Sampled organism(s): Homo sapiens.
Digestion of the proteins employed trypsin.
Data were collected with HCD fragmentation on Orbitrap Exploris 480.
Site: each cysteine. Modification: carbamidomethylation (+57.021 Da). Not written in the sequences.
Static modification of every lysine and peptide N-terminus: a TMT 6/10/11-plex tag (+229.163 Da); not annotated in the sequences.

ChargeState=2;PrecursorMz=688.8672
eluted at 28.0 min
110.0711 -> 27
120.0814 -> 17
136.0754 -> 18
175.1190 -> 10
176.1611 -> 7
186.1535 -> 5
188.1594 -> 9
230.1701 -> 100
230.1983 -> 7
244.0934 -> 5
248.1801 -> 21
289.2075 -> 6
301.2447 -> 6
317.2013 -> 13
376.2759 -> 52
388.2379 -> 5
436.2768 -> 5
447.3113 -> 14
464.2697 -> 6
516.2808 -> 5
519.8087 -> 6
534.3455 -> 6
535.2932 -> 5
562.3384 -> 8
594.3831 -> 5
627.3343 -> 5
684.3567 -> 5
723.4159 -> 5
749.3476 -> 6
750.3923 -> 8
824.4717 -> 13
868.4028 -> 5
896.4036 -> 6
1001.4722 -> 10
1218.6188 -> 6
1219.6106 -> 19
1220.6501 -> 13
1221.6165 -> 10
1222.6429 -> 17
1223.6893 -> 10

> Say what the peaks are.
whole tag (230.1701) | y1 (376.2759) | immonium Y (136.0754) | immonium F (120.0814) | b1 (317.2013) | y5 (750.3923) | y3 (562.3384) | b2 (464.2697) | a1 (289.2075) | b4 (684.3567) | b3 (627.3343) | a2 (436.2768)

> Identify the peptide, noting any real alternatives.
  SFYGMADK [near certain]

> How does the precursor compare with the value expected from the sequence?
The expected m/z is 688.8679, making the error -1.0 ppm.

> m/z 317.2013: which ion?
That peak, m/z 317.2013, is b1: the first residue (S), charge 1+.

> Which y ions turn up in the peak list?
y1, y3 and y5.

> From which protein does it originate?
Alpha-1,6-mannosyl-glycoprotein 2-beta-N-acetylglucosaminyltransferase (MGAT2, Q10469), residues 299 to 306.